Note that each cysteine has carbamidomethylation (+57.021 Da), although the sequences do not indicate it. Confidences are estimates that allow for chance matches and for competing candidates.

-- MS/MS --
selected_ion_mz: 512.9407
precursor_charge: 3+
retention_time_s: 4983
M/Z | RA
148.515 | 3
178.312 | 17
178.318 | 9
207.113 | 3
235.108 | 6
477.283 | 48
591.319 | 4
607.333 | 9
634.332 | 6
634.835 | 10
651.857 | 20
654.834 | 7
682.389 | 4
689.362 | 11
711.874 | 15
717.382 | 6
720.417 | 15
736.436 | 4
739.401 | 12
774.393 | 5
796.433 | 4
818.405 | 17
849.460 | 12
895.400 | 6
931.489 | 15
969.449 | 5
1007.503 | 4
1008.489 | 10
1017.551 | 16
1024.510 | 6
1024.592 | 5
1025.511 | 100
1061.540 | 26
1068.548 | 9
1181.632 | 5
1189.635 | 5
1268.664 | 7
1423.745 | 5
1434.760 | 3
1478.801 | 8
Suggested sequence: SFPKDPEIHLSGPL
Confidence: high, 99%
PTMs: none
Chemical formula: C71H109N17O21
Monoisotopic mass: 1535.7984 Da
Mass error: +1.2 ppm
Matched intensity: 53%
From protein: Vascular cell adhesion protein 1 (VCAM1, P19320)
Protein's organism: Homo sapiens
Measured neutral mass: 1535.800 Da
Order taken from the database: D5-P6
Matched peaks: 207.11: a2 | 235.11: b2 | 477.28: c4 | 591.32: c10++ | 607.33: z6 | 634.84: c11++ | 651.86: y12++ | 654.83: b12++ | 689.36: c6 | 711.87: c13++ | 717.38: z13++ | 720.42: z7 | 736.44: y7 | 818.41: c7 | 849.46: z8 | 931.49: c8 | 1061.54: z10 | 1068.55: c9 | 1181.63: c10 | 1189.64: z11 | 1268.66: c11 | 1434.76: z13+H

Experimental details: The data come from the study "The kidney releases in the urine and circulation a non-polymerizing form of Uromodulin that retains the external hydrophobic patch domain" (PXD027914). Sample: Homo sapiens. Experimental condition: method: Orbitrap Fusion Lumos, chymotrypsin digest, EThcD. Digestion enzyme: chymotrypsin. Precursor fragmentation: EThcD.